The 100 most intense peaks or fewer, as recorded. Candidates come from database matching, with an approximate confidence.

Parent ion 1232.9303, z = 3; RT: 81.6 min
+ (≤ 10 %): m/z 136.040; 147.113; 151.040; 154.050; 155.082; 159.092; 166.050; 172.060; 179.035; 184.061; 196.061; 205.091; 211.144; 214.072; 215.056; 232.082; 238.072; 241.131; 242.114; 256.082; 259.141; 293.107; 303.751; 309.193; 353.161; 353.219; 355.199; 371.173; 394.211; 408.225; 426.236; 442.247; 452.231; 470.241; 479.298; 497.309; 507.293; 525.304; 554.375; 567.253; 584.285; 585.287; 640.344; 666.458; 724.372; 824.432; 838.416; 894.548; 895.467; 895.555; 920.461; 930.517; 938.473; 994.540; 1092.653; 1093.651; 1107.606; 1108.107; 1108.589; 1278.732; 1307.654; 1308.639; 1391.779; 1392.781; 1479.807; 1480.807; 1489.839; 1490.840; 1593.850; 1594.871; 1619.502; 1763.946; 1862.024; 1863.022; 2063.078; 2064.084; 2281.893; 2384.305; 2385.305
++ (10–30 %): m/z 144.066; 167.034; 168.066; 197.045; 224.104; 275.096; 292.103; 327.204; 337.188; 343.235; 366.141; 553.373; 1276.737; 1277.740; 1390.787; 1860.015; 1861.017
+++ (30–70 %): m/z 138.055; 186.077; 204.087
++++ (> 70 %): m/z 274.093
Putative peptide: VAPGSIPSWVNPSPTPMIPLPVK, carrying O-linked sugar of composition HexNAc2Hex2NeuAc2 (+1312.455 Da) at an undetermined site
P(correct): 90%
Not ruled out: none
Precursor neutral mass: 3695.769 Da
Peak labels: [(138.055, "oxonium HexNAc fragment"), (144.066, "oxonium HexNAc fragment"), (147.113, "y1"), (155.082, "int(PG)"), (159.092, "imm W"), (168.066, "oxonium HexNAc-2H2O"), (186.077, "oxonium HexNAc-H2O"), (204.087, "oxonium HexNAc"), (205.091, "oxonium HexNAc isotope"), (211.144, "int(IP)"), (224.104, "int(PGS-H2O)"), (242.114, "int(PGS)"), (274.093, "oxonium NeuAc-H2O"), (275.096, "oxonium NeuAc-H2O isotope"), (292.103, "oxonium NeuAc"), (293.107, "oxonium NeuAc isotope"), (343.235, "y3"), (353.161, "int(PSW-H2O)"), (355.199, "int(PGSI)"), (366.141, "oxonium HexHexNAc"), (371.173, "int(PSW)"), (394.211, "b5-H2O"), (470.241, "int(PSWV)"), (497.309, "a6"), (507.293, "b6-H2O"), (525.304, "b6"), (553.373, "y5"), (554.375, "y5 isotope"), (584.285, "int(PSWVN)"), (585.287, "int(PSWVN) isotope"), (666.458, "y6"), (894.548, "y8"), (895.467, "b9"), (895.555, "y8 isotope"), (930.517, "y17++"), (994.540, "b10"), (1092.653, "y10"), (1093.651, "y10 isotope"), (1107.606, "y21++"), (1108.107, "y21++ isotope"), (1108.589, "b11"), (1276.737, "y12"), (1277.740, "y12 isotope"), (1390.787, "y13"), (1391.779, "y13 isotope"), (1392.781, "y13 2nd isotope"), (1489.839, "y14"), (1490.840, "y14 isotope"), (1860.015, "y17"), (1861.017, "y17 isotope"), (1862.024, "y17 2nd isotope"), (1863.022, "y17 3rd isotope"), (2384.305, "Y0"), (2385.305, "Y0 isotope")]

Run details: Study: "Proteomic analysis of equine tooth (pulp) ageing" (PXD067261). Sample origin: Equus caballus. Sample conditions: material: dental pulp of cheek tooth; extract: guanidine hydrochloride extract. The proteins were cleaved with trypsin. Measurements were performed with Q Exactive HF as the instrument.